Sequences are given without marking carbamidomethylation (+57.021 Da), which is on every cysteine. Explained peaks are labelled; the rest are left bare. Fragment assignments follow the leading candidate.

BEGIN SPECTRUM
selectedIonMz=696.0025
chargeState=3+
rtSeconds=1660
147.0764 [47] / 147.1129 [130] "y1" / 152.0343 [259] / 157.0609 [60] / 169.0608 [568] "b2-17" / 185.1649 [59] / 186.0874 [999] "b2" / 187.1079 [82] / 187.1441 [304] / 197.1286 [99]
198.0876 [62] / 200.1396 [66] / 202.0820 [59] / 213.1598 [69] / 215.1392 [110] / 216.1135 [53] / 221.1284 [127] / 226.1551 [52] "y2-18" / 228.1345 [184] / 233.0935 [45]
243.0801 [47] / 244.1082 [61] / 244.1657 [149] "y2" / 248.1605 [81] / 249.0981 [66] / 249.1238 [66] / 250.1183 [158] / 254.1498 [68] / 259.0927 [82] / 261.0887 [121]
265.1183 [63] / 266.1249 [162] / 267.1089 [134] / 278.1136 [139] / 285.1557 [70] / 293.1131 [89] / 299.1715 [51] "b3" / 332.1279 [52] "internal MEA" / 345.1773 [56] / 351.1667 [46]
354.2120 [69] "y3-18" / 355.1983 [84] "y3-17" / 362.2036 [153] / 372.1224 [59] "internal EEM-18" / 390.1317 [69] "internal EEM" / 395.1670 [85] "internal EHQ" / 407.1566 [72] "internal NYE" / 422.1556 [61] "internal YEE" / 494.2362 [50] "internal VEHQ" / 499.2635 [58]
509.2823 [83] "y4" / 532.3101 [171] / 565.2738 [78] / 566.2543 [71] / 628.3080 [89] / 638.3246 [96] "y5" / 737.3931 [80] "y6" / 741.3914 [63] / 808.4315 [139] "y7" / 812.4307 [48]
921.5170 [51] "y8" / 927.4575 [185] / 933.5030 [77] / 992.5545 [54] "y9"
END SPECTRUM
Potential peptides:
1) GQINYEEMEALAVEHQPK, probability 99%
Elemental formula: C90H140N24O31S; Theoretical neutral mass: 2084.9837 Da; Precursor error: +0.9 ppm; Explained intensity: 42%; Protein match: Serine hydroxymethyltransferase (glyA, A0ABD4QW97); Order taken from the database: G1-Q2, N4-E9, H15-Q16
Probably co-isolated: TFIHELADVQSSNIGINTK (3+), giving 248.1605: y2 | 249.1238: b2 | 362.2036: y3 | 499.2635: b4 | 532.3101: y5 | 628.3080: b5 | 741.3914: b6 | 812.4307: b7 | 927.4575: b8 | 933.5030: y9

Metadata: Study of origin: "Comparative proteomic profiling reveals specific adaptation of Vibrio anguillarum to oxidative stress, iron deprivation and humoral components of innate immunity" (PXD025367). Species sampled: Vibrio anguillarum. Proteolysis: trypsin. Tandem mass spectra were obtained on Q Exactive by means of HCD fragmentation.